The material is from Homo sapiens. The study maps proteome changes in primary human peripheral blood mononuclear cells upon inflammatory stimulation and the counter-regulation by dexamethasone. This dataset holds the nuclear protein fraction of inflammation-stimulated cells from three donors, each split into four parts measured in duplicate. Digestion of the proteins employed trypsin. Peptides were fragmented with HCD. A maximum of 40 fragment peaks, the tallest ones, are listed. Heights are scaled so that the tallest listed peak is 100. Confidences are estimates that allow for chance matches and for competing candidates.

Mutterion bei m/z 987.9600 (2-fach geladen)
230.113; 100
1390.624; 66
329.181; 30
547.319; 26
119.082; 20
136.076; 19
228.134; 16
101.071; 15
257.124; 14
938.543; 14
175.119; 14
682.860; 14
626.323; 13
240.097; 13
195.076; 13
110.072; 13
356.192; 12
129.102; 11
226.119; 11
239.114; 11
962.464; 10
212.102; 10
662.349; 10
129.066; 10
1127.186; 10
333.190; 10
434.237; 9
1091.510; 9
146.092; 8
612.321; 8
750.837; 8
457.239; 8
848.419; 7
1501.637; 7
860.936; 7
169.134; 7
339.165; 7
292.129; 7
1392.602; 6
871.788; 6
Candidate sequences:
1. TQVQQPSDENWDLTGTR 99%
Modified residues: none; Matched intensity: 64%; Cleavages seen: 12 of 16; From protein: Lysine-specific demethylase 6B (KDM6B, O15054); Taxon: Homo sapiens; Precursor neutral mass: 1973.905 Da
Peak labels:
* 230.113 = b2
* 1390.624 = y12
* 329.181 = b3
* 547.319 = y5
* 228.134 = internal QV
* 101.071 = immonium Q
* 257.124 = internal QQ
* 175.119 = y1
* 356.192 = internal QVQ
* 226.119 = internal QP
* 962.464 = y8
* 212.102 = b2-H2O
* 662.349 = y6
* 333.190 = y3
* 434.237 = y4
* 1091.510 = y9
* 750.837 = y13-H2O 2+
* 457.239 = b4
* 848.419 = y7
* 1501.637 = y13-NH3